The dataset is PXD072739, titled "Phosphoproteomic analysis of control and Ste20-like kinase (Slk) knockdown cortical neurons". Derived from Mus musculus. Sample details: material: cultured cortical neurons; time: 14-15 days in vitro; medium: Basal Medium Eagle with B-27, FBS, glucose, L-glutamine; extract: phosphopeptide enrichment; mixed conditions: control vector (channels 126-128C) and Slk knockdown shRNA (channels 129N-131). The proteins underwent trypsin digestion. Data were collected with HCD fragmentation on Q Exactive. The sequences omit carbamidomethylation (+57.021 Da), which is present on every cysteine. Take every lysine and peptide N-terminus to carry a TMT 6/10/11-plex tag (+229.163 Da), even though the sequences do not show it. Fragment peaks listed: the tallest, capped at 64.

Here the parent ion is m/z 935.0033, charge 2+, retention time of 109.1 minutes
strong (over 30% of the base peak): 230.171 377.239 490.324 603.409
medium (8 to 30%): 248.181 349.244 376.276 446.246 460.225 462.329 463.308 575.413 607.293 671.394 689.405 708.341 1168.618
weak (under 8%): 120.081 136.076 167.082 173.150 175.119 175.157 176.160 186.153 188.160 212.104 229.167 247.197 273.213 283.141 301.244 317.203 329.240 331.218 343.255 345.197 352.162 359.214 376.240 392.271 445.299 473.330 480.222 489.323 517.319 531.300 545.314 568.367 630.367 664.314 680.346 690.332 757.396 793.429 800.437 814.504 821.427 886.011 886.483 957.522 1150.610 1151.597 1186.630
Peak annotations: 120.08 imm(F); 212.10 int. PN; 230.17 tag ion; 283.14 int. PNA; 349.24 a1+; 376.28 y1+; 377.24 b1+; 445.30 y2-H2O+; 462.33 a2+; 463.31 y2+; 490.32 b2+; 575.41 a3+; 603.41 b3+; 671.39 y4-H2O+; 689.41 y4+; 800.44 y5-NH3+; 814.50 b5+; 886.01 precursor-H3PO4++; 886.48 y6-H3PO4+; 957.52 y7-H3PO4+; 1168.62 y9-H3PO4+
Candidate: FLIPNAS[+79.9663]QPESK
How sure: very strong
Also possible: n/a
Modified residues: phosphorylation on S7; Chemical formula: C76[13C]8H136N17[15N]2O26P; Calculated monoisotopic mass: 1867.9851 Da; Error: +3.7 ppm; Bonds covered: 7 of 11; Source protein: 14-3-3 protein zeta/delta (Ywhaz, P63101); Organism: Mus musculus; Precursor neutral mass: 1867.992 Da; Residues the ladder does not order: P4-N5, A6-Q8, P9-E10